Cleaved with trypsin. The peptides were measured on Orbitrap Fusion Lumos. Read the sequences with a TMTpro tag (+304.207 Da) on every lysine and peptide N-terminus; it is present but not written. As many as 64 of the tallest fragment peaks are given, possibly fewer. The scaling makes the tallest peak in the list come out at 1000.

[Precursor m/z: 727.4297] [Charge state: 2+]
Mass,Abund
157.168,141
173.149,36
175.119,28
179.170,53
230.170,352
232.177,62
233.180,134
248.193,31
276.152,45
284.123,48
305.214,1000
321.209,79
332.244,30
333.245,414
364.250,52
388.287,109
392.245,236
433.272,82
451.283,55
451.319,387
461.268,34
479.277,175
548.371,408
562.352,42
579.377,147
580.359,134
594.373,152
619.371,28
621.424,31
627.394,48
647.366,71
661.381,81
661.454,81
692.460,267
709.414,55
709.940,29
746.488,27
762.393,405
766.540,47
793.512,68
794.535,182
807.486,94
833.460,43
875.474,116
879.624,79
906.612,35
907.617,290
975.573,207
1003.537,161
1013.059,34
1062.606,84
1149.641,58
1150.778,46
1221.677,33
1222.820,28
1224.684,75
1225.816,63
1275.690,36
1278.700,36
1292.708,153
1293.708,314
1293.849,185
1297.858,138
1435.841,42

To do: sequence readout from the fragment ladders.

Charge 2+ and m/z 727.4297 put the neutral mass of the precursor at 1452.845 Da.

y ions: C-terminus first, starting mass water plus a proton (19.018):
y1 451.319: +432.301 = K(+304.21)
y2 579.377: +128.058 = Q
y3 692.460: +113.083 = L/I
y4 807.486: +115.026 = D
y6 975.573: +168.087 = a gap that could be A + P
y7 1062.606: +87.033 = S
Subtracting the last y ion from MH+: 391.25 = S with the terminal +304.21

Take a proton (1.007) as the start and read the b series from the N-terminus:
b1 392.245: +391.238 = S with the terminal +304.21
b2 479.277: +87.032 = S
b4 647.366: +168.089 = a gap that could be A + P
b5 762.393: +115.027 = D
b6 875.474: +113.081 = L/I
b7 1003.537: +128.063 = Q
From the final b ion to the full peptide (MH+, water subtracted): 432.30 = K(+304.21)

Sequence with mass gaps: SS(168.089 Da)DLQK. I and L are not distinguished.

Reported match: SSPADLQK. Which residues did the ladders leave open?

PA weighs 168.090, for the gap of 168.089.
Peptide mass: 1452.843 Da (calculated).

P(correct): 99%
Labelled peaks: 284.123 int(PAD); 305.214 cleaved tag; 364.250 a1+; 392.245 b1+; 451.283 a2+; 451.319 y1+; 461.268 b2-H2O+; 479.277 b2+; 562.352 y2-NH3+; 579.377 y2+; 619.371 a4+; 647.366 b4+; 692.460 y3+; 762.393 b5+; 807.486 y4+; 875.474 b6+; 975.573 y6+; 1003.537 b7+; 1062.606 y7+